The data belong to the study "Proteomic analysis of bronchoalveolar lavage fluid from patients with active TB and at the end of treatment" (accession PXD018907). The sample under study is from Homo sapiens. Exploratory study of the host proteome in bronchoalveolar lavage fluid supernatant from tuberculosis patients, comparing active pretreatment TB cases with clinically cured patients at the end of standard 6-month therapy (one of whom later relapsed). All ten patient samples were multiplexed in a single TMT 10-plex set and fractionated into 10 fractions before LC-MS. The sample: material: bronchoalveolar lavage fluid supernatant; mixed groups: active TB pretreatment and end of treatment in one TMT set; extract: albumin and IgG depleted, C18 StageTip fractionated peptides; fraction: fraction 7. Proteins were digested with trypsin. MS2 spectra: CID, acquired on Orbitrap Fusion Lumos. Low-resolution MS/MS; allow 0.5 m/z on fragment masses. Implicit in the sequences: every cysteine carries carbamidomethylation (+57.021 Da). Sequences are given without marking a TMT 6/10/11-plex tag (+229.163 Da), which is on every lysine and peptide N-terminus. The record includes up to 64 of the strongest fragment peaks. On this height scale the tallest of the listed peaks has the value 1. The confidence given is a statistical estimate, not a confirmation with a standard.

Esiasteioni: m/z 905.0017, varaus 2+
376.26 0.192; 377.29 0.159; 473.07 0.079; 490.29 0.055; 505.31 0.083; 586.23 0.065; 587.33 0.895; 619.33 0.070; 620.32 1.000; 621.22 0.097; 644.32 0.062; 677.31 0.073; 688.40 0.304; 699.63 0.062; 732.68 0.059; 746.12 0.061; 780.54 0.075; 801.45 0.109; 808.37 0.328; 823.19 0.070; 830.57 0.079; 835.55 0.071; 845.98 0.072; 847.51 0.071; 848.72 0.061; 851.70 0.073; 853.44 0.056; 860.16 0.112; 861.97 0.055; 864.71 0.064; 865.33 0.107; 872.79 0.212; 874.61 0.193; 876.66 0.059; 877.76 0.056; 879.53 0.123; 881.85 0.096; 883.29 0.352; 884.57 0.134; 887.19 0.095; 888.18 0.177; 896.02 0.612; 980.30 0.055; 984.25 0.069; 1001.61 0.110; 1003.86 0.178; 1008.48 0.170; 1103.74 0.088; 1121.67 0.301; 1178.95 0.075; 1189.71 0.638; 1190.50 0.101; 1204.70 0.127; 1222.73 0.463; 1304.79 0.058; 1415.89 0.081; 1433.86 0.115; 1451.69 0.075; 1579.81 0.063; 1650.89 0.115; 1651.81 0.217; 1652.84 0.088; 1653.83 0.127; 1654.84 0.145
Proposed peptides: {"FQDGMVTLTPNK": "99%"}
Modified residues: only the fixed ones
Cleavages seen: 9 of 11
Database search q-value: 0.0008
Species: Homo sapiens
Neutral mass: 1807.989 Da
Cleavage: one end was not made by the enzyme
Order not fixed by the main ion series: F1-Q2, V6-T7
Annotated peaks: 376.26 y1+, 490.29 y2+, 505.31 b2+, 587.33 y3+, 620.32 b3+, 621.22 b3+ 13C, 677.31 b4+, 688.40 y4+, 801.45 y5+, 808.37 b5+, 884.57 y6-H2O+, 896.02 parent-H2O++, 1001.61 y7+, 1008.48 b7+, 1121.67 b8+, 1189.71 y9+, 1204.70 b9-H2O+, 1222.73 b9+, 1304.79 y10+, 1433.86 b11+